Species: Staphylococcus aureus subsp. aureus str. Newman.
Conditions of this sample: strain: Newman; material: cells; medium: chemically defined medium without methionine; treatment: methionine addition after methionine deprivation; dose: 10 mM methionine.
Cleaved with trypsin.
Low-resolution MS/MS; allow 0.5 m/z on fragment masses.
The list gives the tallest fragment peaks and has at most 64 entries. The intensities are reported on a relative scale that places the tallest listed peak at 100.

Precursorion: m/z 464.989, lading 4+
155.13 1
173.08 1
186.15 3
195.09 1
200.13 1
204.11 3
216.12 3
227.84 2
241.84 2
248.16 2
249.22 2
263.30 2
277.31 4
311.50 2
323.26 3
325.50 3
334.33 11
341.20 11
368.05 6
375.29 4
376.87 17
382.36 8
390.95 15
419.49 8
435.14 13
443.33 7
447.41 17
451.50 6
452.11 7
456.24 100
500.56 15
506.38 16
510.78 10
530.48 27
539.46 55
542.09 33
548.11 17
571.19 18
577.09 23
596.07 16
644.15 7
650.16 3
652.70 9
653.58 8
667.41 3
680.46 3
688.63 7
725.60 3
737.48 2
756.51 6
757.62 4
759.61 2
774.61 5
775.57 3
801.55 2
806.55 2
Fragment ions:
y4 456.24
y10^2 539.46
y15-H2O^3 542.09
y10-H2O^2 530.48
b16^3 571.19
y15^3 548.11
y11^2 596.07
b14^3 506.38
b7^2 390.95
b12^3 435.14
b6^2 334.33
y3 341.20
y9^2 510.78
y12^2 652.70
y13^2 688.63
b6 667.41
b2 216.12
y2 204.11
y2-H2O 186.15
Call: SKEHANIGTIGH[Carbamidomethyl]VDHGK (confidence 0.75); else SKEHANIGTIGHVD[Carbamidomethyl]HGK (confidence 0.05); else none of these (confidence 0.20)
The doubt is over which residue is modified.
Precursor neutral mass: 1855.927 Da